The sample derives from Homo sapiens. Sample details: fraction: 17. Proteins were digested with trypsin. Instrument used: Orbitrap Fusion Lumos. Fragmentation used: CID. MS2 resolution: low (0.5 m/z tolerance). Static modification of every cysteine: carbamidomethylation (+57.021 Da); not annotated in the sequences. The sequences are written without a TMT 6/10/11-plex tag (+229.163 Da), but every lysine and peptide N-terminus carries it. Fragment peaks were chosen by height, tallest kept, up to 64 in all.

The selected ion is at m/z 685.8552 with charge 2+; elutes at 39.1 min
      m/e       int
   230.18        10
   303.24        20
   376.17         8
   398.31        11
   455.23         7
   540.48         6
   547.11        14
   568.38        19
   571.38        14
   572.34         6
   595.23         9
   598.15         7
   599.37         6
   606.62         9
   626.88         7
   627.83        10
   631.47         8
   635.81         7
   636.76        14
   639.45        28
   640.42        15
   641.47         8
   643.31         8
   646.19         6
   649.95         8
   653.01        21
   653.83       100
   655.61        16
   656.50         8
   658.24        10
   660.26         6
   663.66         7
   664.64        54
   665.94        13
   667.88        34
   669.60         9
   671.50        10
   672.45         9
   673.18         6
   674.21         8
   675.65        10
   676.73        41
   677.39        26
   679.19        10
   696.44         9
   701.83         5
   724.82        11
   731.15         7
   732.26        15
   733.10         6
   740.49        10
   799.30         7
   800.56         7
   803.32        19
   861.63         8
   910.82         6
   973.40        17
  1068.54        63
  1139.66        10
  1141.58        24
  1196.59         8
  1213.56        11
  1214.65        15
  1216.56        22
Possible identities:
- PAGIAGPCDAGR (99%)
Modified residues: only the fixed ones | Mass error: -1.2 ppm | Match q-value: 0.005 | Source protein: Laminin subunit gamma-2 (LAMC2, Q13753) | Species: Homo sapiens | Peptide ends: one end was not made by the enzyme | Order not shown by the fragments: P1-A2, P7-D9
What each peak is: 303.24 y3, 398.31 b2, 455.23 b3, 540.48 a4, 568.38 b4, 639.45 b5, 640.42 b5 iso1, 658.24 y6-NH3, 676.73 precursor-H2O++, 696.44 b6, 732.26 y7, 733.10 y7 iso1, 803.32 y8, 973.40 y10, 1068.54 b9, 1139.66 b10, 1196.59 b11